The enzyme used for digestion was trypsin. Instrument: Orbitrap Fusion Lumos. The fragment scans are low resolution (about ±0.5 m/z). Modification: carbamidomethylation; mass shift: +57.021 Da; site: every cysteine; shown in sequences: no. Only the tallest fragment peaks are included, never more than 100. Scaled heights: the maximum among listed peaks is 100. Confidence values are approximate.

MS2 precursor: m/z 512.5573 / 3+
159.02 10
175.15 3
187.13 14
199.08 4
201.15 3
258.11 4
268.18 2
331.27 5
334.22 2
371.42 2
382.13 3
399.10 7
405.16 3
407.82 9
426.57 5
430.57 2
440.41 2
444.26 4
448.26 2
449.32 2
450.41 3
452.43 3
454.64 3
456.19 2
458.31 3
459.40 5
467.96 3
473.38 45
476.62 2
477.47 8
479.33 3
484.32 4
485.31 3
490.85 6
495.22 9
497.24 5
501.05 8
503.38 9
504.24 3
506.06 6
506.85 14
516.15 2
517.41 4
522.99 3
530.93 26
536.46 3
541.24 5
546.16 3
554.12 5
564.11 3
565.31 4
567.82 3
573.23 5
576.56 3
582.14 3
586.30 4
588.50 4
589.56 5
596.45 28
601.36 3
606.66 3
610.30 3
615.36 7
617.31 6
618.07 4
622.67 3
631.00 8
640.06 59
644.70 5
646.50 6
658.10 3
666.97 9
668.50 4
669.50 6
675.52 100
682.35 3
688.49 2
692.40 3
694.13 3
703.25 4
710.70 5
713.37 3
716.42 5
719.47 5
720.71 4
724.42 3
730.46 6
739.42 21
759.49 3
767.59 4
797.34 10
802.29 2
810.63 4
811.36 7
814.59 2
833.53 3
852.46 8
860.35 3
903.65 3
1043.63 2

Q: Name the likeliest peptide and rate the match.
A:
1. GEASMDMPEQERR	99%

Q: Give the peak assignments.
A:
175.15: y1
331.27: y2
407.82: y6(2+)
473.38: y7(2+)
530.93: y8(2+)
596.45: y9(2+)
640.06: y10(2+)
675.52: y11(2+)
187.13: b2
258.11: b3
797.34: y6-NH3
159.02: a2
506.85: precursor-H2O(3+)

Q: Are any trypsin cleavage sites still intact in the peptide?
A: missed=1; after R12.

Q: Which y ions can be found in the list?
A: y1, y2, y6, y7, y8, y9, y10 and y11.